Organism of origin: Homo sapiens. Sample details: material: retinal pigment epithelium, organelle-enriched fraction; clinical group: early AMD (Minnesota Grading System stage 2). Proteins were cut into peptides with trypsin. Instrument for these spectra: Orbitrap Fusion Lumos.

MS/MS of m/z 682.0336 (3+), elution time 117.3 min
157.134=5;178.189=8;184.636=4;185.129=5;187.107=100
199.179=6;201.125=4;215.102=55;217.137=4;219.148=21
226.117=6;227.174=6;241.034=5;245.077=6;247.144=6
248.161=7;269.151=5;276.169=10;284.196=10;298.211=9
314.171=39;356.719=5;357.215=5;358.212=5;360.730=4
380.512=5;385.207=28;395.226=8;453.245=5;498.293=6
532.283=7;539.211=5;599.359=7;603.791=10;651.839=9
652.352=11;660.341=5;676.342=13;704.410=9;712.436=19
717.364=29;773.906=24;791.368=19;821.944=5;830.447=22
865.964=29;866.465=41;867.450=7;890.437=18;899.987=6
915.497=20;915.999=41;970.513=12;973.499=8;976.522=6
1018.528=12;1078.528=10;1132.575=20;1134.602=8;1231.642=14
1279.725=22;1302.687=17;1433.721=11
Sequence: DVVAIIMAVNKVDGSHFTK 99%
Mods: none
Elemental formula: C91H150N24O27S
Matched intensity: 72%
Protein: Rod cGMP-specific 3',5'-cyclic phosphodiesterase subunit alpha (PDE6A, P16499)
Position in protein: 187-205
Taxon: Homo sapiens
Residues whose order the peaks leave open: D1-V2, G14-S15, T18-K19
Annotation:
157.134=5 internal AI-CO;178.189=8 ?;184.636=4 ?;185.129=5 internal AI;187.107=100 a2
199.179=6 internal II-CO;201.125=4 ?;215.102=55 b2;217.137=4 ?;219.148=21 ?
226.117=6 ?;227.174=6 internal II;241.034=5 ?;245.077=6 ?;247.144=6 ?
248.161=7 y2;269.151=5 ?;276.169=10 ?;284.196=10 internal VAI;298.211=9 internal AII
314.171=39 b3;356.719=5 ?;357.215=5 a4;358.212=5 ?;360.730=4 ?
380.512=5 ?;385.207=28 b4;395.226=8 y3;453.245=5 ?;498.293=6 b5
532.283=7 y4;539.211=5 ?;599.359=7 ?;603.791=10 ?;651.839=9 y12++
652.352=11 ?;660.341=5 ?;676.342=13 y6;704.410=9 ?;712.436=19 ?
717.364=29 y13++;773.906=24 y14++;791.368=19 y7;821.944=5 y15-NH3++;830.447=22 y15++
865.964=29 y16++;866.465=41 y16++ isotope;867.450=7 ?;890.437=18 y8;899.987=6 ?
915.497=20 y17++;915.999=41 y17++ isotope;970.513=12 ?;973.499=8 ?;976.522=6 ?
1018.528=12 y9;1078.528=10 ?;1132.575=20 y10;1134.602=8 ?;1231.642=14 y11
1279.725=22 ?;1302.687=17 y12;1433.721=11 y13